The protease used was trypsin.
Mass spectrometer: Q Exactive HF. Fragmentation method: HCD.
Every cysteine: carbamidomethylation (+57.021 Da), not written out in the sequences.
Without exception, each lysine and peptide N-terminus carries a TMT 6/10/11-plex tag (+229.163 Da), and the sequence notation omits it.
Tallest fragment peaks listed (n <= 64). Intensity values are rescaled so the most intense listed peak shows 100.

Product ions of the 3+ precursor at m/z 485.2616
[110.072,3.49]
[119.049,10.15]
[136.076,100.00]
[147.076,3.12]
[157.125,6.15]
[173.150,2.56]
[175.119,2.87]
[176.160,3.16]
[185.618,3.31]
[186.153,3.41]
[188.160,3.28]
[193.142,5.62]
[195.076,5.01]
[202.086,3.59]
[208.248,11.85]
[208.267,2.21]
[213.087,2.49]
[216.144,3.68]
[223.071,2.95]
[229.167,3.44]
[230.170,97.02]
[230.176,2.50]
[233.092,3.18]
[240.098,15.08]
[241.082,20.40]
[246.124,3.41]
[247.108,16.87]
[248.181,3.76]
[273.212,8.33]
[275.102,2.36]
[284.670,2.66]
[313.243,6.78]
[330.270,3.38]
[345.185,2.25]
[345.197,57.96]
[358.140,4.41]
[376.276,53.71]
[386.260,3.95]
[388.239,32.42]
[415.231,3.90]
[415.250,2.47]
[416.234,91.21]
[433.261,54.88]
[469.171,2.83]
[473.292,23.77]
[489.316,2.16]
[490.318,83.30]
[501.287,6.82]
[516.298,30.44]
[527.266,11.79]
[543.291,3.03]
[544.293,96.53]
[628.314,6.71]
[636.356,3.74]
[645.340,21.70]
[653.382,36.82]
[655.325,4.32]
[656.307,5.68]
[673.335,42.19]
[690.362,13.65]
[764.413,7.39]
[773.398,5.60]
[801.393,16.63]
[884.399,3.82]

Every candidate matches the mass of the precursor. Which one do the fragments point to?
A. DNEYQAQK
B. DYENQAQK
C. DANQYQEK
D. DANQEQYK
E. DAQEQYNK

DAQEQYNK, choice E. Matches among the b and y ions: 2 for A, 2 for B, 3 for C, 3 for D and 8 for E.

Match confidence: firm
Peaks accounted for: 136.076 Y immonium; 230.170 whole tag; 544.293 b3; 416.234 b2; 490.318 y2; 345.197 b1; 376.276 y1; 673.335 b4; 653.382 y3; 388.239 a2; 516.298 a3; 473.292 y2-NH3; 645.340 a4; 801.393 b5; 527.266 b3-NH3; 764.413 y4-NH3; 656.307 b4-NH3; 773.398 a5; 655.325 b4-H2O; 636.356 y3-NH3